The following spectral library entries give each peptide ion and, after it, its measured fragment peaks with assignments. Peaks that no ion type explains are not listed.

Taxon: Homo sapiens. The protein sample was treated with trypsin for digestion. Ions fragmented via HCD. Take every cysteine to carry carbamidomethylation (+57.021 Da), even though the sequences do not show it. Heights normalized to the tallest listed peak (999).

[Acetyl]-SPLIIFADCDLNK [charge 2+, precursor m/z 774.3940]
120.081 : 116 "immonium F"; 129.102 : 212 "y1-H2O"; 147.113 : 107 "y1"; 183.149 : 148 "internal PL-CO"; 209.092 : 175 "b2-H2O"
211.145 : 214 "internal PL"; 227.102 : 548 "b2"; 340.187 : 999 "b3"; 453.269 : 390 "b4"; 489.266 : 100 "y4"
649.304 : 158 "y5"; 764.318 : 128 "y6"; 835.360 : 165 "y7"; 982.423 : 492 "y8"; 1095.519 : 430 "y9"
ID confidence: 99%

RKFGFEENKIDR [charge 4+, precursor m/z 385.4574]
120.081 : 668 "immonium F"; 175.119 : 602 "y1"; 177.102 : 189 "internal FG-CO"; 205.097 : 91 "internal FG"; 207.635 : 97 "b3-H2O++"
216.640 : 80 "b3++"; 273.119 : 91 "y2-NH3"; 285.203 : 170 "b2"; 290.146 : 828 "y2"; 323.188 : 152 "y5++"
381.201 : 572 "precursor-NH3++++"; 381.452 : 443 "precursor-NH3++++ M+1"; 383.206 : 107 "b6++"; 403.230 : 999 "y3"; 443.224 : 122 "y7-H2O++"
447.728 : 155 "b7++"; 452.227 : 76 "y7++"; 489.296 : 79 "b4"; 504.750 : 93 "b8++"; 531.326 : 94 "y4"
545.763 : 113 "y9-NH3++"; 554.274 : 143 "y9++"; 560.279 : 82 "b9-NH3++"; 765.405 : 105 "b6"; 894.451 : 82 "b7"
ID confidence: 99%

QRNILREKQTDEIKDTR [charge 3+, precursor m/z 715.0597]
175.119 : 31 "y1"; 259.139 : 13 "y2-NH3"; 276.167 : 952 "y2"; 285.166 : 12 "b2"; 455.766 : 12 "b7++"
632.372 : 15 "y5"; 691.880 : 121 "b11++"; 709.056 : 176 "precursor-H2O+++"; 709.386 : 407 "precursor-NH3+++"; 756.400 : 24 "b12++"
761.414 : 53 "y6"; 876.990 : 33 "b14++"; 925.500 : 143 "b15-H2O++"; 925.995 : 264 "b15-NH3++"; 930.001 : 26 "y15++"
934.503 : 999 "b15++"; 976.522 : 13 "b16-NH3++"; 977.490 : 16 "y8"
ID confidence: 99%

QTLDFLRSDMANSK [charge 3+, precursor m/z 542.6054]
101.071 : 115 "a1"; 120.081 : 972 "immonium F"; 129.102 : 712 "y1-H2O"; 130.086 : 404 "y1-NH3"; 147.113 : 701 "y1"
212.103 : 118 "b2-H2O"; 234.144 : 367 "y2"; 511.260 : 280 "y9++"; 529.768 : 278 "b9-H2O++"; 536.601 : 767 "precursor-H2O+++"
550.267 : 113 "y5"; 584.791 : 999 "y10++"; 642.309 : 794 "y11++"; 687.824 : 122 "b12-H2O++"; 698.845 : 409 "y12++"
ID confidence: 99%

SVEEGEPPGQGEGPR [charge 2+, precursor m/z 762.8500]
159.112 : 90 "a2"; 187.070 : 44 "internal EG"; 187.107 : 110 "b2"; 259.092 : 34 "internal EE"; 298.103 : 24 "internal EEG-H2O"
316.114 : 45 "internal EEG"; 316.148 : 26 "b3"; 329.192 : 32 "y3"; 399.198 : 23 "y8++"; 447.724 : 381 "y9++"
484.205 : 21 "b5-H2O"; 502.209 : 28 "b5"; 515.256 : 25 "y5"; 631.258 : 71 "b6"; 797.390 : 96 "y8"
894.438 : 999 "y9"; 1023.488 : 33 "y10"; 1080.493 : 145 "y11"; 1209.550 : 35 "y12"
ID confidence: 99%

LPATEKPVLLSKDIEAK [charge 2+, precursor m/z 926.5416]
129.102 : 999 "y1-H2O"; 130.087 : 101 "y1-NH3"; 147.113 : 289 "y1"; 169.097 : 200 "internal PA"; 183.150 : 429 "a2"
197.129 : 185 "internal PV"; 211.145 : 581 "b2"; 218.150 : 291 "y2"; 240.135 : 262 "internal EK-H2O"; 252.134 : 198 "internal PAT-H2O"
258.146 : 178 "internal EK"; 264.170 : 195 "b3-H2O"; 270.145 : 275 "internal PAT"; 282.181 : 112 "b3"; 310.212 : 177 "internal PVL"
329.183 : 203 "y3-H2O"; 347.193 : 96 "y3"; 365.219 : 224 "b4-H2O"; 383.229 : 109 "b4"; 399.189 : 388 "internal PATE"
460.276 : 183 "y4"; 494.261 : 102 "b5-H2O"; 512.274 : 263 "b5"; 527.285 : 177 "internal PATEK"; 640.365 : 416 "b6"
753.455 : 191 "b14++"; 790.436 : 221 "y7"; 1062.661 : 107 "b10"; 1212.716 : 799 "y11"
ID confidence: 99%